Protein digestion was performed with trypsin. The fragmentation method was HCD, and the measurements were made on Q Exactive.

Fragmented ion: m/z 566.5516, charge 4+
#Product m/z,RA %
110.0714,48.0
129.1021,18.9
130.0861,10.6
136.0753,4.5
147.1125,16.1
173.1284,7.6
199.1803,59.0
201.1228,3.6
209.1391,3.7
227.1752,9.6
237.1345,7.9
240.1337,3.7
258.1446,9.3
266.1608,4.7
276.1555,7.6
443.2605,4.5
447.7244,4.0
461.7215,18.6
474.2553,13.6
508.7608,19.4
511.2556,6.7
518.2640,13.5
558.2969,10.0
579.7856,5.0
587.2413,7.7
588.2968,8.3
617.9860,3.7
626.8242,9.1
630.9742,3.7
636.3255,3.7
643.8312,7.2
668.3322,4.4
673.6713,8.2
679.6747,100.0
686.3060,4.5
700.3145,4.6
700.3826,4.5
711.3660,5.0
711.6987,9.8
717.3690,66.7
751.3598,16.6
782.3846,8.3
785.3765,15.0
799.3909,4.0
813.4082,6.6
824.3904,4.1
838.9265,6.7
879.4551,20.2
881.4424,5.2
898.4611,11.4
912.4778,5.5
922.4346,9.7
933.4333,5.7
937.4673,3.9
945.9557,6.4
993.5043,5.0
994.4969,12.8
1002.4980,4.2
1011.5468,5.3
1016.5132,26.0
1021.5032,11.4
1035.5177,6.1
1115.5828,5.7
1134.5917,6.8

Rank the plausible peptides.
LLGEREDVVHVHKYNPTEK
Confidence: 0.99

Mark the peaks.
147.1125	y1
276.1555	y2
474.2553	y4
588.2968	y5
751.3598	y6
879.4551	y7
1016.5132	y8
508.7608	y8^2
1115.5828	y9
558.2969	y9^2
626.8242	y10^2
679.6747	y17^3
717.3690	y18^3
227.1752	b2
813.4082	b7
912.4778	b8
1011.5468	b9
129.1021	y1-H2O
130.0861	y1-NH3
258.1446	y2-H2O
838.9265	y14-H2O^2
199.1803	a2
209.1391	internal VH-CO
237.1345	internal VH
266.1608	internal HK
110.0714	immonium H
136.0753	immonium Y

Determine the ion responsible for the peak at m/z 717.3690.
You are looking at y18^3 at m/z 717.3690, which corresponds to the last 18 residues (LGEREDVVHVHKYNPTEK), charge 3+.

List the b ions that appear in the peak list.
b2, b7, b8 and b9.